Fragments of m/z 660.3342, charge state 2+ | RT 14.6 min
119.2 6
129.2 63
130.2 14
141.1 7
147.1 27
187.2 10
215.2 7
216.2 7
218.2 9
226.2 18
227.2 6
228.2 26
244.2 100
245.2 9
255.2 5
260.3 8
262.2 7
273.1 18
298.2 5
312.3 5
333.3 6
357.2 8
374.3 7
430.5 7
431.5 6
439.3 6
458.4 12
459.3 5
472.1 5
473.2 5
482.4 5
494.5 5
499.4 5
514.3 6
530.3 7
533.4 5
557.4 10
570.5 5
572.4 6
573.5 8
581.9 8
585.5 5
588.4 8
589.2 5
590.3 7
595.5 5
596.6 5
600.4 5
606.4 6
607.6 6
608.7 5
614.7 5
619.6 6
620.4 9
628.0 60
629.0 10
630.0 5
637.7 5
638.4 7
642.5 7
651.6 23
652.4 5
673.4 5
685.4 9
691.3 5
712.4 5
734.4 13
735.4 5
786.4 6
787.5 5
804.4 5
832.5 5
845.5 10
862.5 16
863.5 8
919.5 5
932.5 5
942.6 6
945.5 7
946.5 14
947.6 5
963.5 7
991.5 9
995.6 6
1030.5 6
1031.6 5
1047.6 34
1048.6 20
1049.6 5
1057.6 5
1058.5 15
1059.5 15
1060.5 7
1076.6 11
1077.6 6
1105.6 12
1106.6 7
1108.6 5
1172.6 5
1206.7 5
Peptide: [Carbamidomethyl]-SKTNC[Carbamidomethyl]VDTIPK [0.70] / something unlisted [0.30]
Ions assigned: y1 (147.1); y2 (244.2); y4 (458.4); y5 (573.5); y7 (832.5); y8 (946.5); y9 (1047.6); y10²⁺ (588.4); b2 (273.1); b3 (374.3); b7 (862.5); b8 (963.5); b9 (1076.6); y1-H2O (129.2); y2-H2O (226.2); y9-NH3 (1030.5); b2-H2O (255.2); b7-NH3 (845.5); b8-H2O (945.5); b9-H2O (1058.5); a5 (620.4); precursor-H2O²⁺ (651.6); y4 isotope (459.3); b7 isotope (863.5); y8 isotope (947.6); y9 isotope (1048.6); b9 isotope (1077.6)

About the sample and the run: Origin (species): Exaiptasia diaphana. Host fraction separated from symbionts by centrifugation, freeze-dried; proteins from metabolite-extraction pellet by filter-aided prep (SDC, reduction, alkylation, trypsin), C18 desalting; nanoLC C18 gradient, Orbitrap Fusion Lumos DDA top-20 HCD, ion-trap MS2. The sample: material: host tissue fraction (symbionts removed). Proteins were digested with trypsin. Instrument: Orbitrap Fusion Lumos; fragmentation: HCD. Fragments were measured at unit resolution, so match them within 0.5 m/z.